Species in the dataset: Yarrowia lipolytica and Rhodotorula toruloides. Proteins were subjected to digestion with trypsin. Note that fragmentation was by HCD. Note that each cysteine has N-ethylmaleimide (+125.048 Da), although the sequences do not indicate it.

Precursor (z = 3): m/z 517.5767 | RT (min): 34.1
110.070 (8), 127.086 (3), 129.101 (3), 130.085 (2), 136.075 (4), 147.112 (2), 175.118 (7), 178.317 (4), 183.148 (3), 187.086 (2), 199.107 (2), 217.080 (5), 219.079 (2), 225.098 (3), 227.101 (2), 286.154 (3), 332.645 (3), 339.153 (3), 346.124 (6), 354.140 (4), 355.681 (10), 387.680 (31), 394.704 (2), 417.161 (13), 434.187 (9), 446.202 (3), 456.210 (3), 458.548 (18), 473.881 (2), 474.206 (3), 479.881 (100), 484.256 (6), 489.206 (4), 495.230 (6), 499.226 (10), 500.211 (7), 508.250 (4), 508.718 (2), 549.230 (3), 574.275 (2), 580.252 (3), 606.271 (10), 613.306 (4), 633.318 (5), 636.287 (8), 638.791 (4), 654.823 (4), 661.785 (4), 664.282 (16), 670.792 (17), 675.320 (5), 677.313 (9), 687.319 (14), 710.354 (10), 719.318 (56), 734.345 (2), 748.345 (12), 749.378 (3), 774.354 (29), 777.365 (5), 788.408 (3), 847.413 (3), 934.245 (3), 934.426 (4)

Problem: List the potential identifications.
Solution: IPENWHPPSGM(+15.99)NR (prob. 0.99)

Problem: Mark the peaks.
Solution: {"479.881": "y12^3+", "719.318": "y12^2+", "387.680": "y7^2+", "774.354": "y7", "670.792": "y11^2+", "664.282": "int PENWH", "687.319": "y12-CH4SO^2+", "355.681": "y7-CH4SO^2+", "606.271": "y10^2+", "710.354": "y7-CH4SO", "110.070": "Imm-H", "175.118": "y1", "777.365": "b6", "661.785": "y11-H2O^2+", "638.791": "y11-CH4SO^2+", "613.306": "y6-CH4SO", "183.148": "a2", "580.252": "y5", "339.153": "y6^2+", "456.210": "y8^2+", "847.413": "y8-CH4SO", "574.275": "y10-CH4SO^2+"}